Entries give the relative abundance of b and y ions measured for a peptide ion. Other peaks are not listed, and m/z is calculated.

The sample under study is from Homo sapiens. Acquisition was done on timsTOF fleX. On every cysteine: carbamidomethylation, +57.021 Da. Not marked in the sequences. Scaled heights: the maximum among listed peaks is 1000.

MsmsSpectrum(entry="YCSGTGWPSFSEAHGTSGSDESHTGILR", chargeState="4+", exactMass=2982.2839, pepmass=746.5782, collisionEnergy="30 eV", m_z=[324.101, 569.202, 626.224, 708.839, 784.317, 1086.501], rel=[475, 535, 287, 812, 366, 1000], label=["b2", "b5", "b6", "y14^2", "b14^2", "y21^2"])

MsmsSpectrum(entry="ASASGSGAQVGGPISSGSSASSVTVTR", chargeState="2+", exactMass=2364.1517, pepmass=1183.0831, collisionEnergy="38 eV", m_z=[717.316, 816.385, 873.406, 1140.564, 1227.596], rel=[718, 1000, 732, 493, 704], label=["b9", "b10", "b11", "b14", "b15"])

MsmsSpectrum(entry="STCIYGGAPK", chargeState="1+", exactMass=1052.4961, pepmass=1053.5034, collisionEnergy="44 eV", m_z=[372.224, 429.246, 592.309, 625.265, 739.308, 810.345], rel=[743, 1000, 757, 865, 716, 757], label=["y4", "y5", "y6", "b5", "b7", "b8"])

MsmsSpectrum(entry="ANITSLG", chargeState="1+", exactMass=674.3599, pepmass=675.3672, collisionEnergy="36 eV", m_z=[299.171, 377.203, 400.219, 487.251, 600.335], rel=[647, 1000, 682, 800, 529], label=["b3", "y4", "b4", "b5", "b6"])

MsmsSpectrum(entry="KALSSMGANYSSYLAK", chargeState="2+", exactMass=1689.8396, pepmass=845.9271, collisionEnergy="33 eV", m_z=[313.223, 400.255, 487.287, 494.297, 618.328, 860.429, 1073.526, 1197.557, 1204.567, 1491.715], rel=[841, 953, 252, 421, 533, 439, 1000, 262, 495, 103], label=["b3", "b4", "b5", "y4", "b6", "b9", "y10", "b12", "y11", "y14"])

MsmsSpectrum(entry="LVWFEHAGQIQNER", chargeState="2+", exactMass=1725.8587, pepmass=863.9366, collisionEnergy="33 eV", m_z=[418.204, 546.307, 659.347, 675.350, 844.427, 883.446, 915.464, 1052.523, 1068.526, 1181.566], rel=[1000, 622, 487, 784, 784, 662, 595, 811, 122, 514], label=["y3", "b4", "y5", "b5", "y7", "b7", "y8", "y9", "b9", "y10"])

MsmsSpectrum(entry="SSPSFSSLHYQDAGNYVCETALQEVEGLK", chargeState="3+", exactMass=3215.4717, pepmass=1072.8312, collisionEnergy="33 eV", m_z=[317.218, 446.261, 545.329, 674.372, 680.289, 688.840, 732.823, 793.373, 802.430, 871.376, 915.515, 920.910, 940.957, 986.552, 998.470, 1000.926, 1065.447, 1087.599, 1208.031, 1216.642, 1376.673, 1386.116, 1475.741, 1535.690], rel=[886, 829, 914, 505, 581, 971, 628, 571, 771, 238, 248, 638, 1000, 714, 514, 619, 705, 505, 467, 600, 276, 895, 352, 438], label=["y3", "y4", "y5", "y6", "b7", "y12^2", "b14^2", "b8", "y7", "b16^2", "y8", "b17^2", "y17^2", "y9", "y18^2", "b18^2", "b19^2", "y10", "b22^2", "y11", "y12", "b25^2", "y13", "b28^2"])

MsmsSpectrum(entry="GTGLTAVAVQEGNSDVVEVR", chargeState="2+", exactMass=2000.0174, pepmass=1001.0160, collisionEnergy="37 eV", m_z=[403.230, 502.298, 600.335, 601.367, 671.372, 716.394, 770.441, 803.426, 898.499, 917.469, 974.490, 1027.542, 1084.563, 1103.533, 1231.591, 1330.660, 1401.697], rel=[825, 794, 598, 309, 1000, 629, 629, 670, 629, 443, 454, 526, 670, 670, 474, 649, 587], label=["y3", "y4", "b7", "y5", "b8", "y6", "b9", "y7", "b10", "y8", "y9", "b11", "b12", "y10", "y11", "y12", "y13"])

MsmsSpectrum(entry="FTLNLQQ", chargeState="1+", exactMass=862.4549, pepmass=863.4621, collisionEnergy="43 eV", m_z=[275.135, 388.219, 476.250, 502.262, 589.334, 615.346, 716.394, 717.393], rel=[432, 358, 466, 176, 835, 511, 386, 1000], label=["y2", "y3", "b4", "y4", "b5", "y5", "y6", "b6"])

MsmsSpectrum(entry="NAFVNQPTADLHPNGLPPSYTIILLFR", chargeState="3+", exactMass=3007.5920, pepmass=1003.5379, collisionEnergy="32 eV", m_z=[333.156, 432.224, 674.326, 1058.490, 1168.144, 1289.195, 1338.729], rel=[1000, 516, 711, 196, 258, 495, 660], label=["b3", "b4", "b6", "b10", "y21^2", "y23^2", "y24^2"])

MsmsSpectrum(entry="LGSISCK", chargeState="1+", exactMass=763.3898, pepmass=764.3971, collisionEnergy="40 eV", m_z=[394.175, 507.260, 594.292, 618.292, 651.313], rel=[1000, 521, 244, 177, 403], label=["y3", "y4", "y5", "b6", "y6"])

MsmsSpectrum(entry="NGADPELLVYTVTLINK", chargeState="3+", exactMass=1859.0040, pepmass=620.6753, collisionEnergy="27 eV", m_z=[243.109, 584.231, 588.372, 697.315, 788.488, 951.551], rel=[738, 426, 902, 1000, 721, 705], label=["b3", "b6", "y5", "b7", "y7", "y8"])